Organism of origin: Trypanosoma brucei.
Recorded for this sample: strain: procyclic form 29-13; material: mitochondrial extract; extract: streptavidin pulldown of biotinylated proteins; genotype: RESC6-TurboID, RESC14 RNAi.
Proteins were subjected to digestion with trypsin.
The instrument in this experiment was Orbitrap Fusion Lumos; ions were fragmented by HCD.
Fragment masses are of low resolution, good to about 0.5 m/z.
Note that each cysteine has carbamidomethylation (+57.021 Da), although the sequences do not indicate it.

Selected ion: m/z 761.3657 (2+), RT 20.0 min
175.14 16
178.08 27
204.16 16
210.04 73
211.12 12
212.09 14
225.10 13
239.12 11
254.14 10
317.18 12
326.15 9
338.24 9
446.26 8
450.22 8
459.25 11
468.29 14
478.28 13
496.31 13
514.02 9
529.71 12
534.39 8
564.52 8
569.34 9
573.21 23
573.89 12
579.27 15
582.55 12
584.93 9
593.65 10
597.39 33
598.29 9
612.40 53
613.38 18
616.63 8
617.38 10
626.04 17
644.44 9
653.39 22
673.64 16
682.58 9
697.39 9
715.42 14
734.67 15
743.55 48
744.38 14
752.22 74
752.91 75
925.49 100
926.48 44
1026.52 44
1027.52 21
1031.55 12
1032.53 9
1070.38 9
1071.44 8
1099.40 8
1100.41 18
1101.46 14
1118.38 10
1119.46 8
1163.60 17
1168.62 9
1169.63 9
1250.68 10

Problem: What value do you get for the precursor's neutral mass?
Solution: Evaluating 2 × (m/z − 1.00728) gives 1520.717 Da.

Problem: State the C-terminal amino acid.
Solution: Arginine, written R.

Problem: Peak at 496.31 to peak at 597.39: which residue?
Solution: The separation is 101.08, consistent with threonine (T) at residue mass 101.05.

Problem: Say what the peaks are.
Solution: 175.14 -> y1 +R, 338.24 -> y2 +Y, 612.40 -> y4 +HH, 925.49 -> y7 +PTD, 1026.52 -> y8 +T, 514.02 -> y8++, 1163.60 -> y9 +H, 582.55 -> y9++, 1250.68 -> y10 +S, 626.04 -> y10++, 682.58 -> y11++ +L, 496.31 -> b5, 597.39 -> b6 +T, 254.14 -> b3-H2O, 478.28 -> b5-H2O, 579.27 -> b6-H2O, 468.29 -> a5, 569.34 -> a6, 752.22 -> parent-H2O++, 598.29 -> b6 iso1, 613.38 -> y4 iso1, 926.48 -> y7 iso1, 1027.52 -> y8 iso1

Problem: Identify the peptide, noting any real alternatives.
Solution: GTLSHTPTDHHYR
Posterior probability: 0.99

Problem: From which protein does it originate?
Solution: Methyltransferase (Tb11.02.5100, Q384U7), residues 391 to 403.